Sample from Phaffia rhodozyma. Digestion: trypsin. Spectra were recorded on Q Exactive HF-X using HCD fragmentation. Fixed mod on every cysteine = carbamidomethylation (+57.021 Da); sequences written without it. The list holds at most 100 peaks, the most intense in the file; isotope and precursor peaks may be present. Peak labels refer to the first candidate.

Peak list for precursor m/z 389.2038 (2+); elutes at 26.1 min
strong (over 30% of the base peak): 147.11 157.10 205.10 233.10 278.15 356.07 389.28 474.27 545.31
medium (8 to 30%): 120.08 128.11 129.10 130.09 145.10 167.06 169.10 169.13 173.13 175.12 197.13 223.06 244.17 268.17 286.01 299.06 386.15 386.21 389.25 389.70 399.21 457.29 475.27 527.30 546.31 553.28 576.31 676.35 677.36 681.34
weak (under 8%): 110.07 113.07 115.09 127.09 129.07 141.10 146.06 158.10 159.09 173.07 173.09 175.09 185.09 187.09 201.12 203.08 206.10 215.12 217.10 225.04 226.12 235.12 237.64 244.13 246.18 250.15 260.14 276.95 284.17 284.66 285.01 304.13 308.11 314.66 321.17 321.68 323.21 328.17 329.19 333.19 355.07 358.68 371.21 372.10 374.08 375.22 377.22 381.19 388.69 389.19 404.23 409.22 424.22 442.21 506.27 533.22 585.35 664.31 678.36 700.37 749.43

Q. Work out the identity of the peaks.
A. y1 +K (147.11); y2 +M (278.15); y3 +V (377.22); y4 +P (474.27); y4²⁺ (237.64); y5 +A (545.31); y6 +M (676.35); b2 +TM (233.10); b3 +A (304.13); y1-H2O (129.10); y1-NH3 (130.09); y2-H2O (260.14); a2 (205.10); APV internal (268.17); PVM internal (328.17); MAPV internal (399.21); a2 M+1 (206.10); y4 M+1 (475.27); y5 M+1 (546.31); y6 M+1 (677.36); y6 M+2 (678.36)

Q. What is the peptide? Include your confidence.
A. TMAPVMK 99%

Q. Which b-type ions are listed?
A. b2 and b3.

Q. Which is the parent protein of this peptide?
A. Exopolyphosphatases and related proteins (A0A0F7SY43), residues 608 to 614.

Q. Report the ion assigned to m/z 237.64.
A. m/z 237.64 is labelled y4²⁺, which refers to the last 4 residues (PVMK), charge 2+.

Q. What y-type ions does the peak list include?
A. y1, y2, y3, y4, y5 and y6.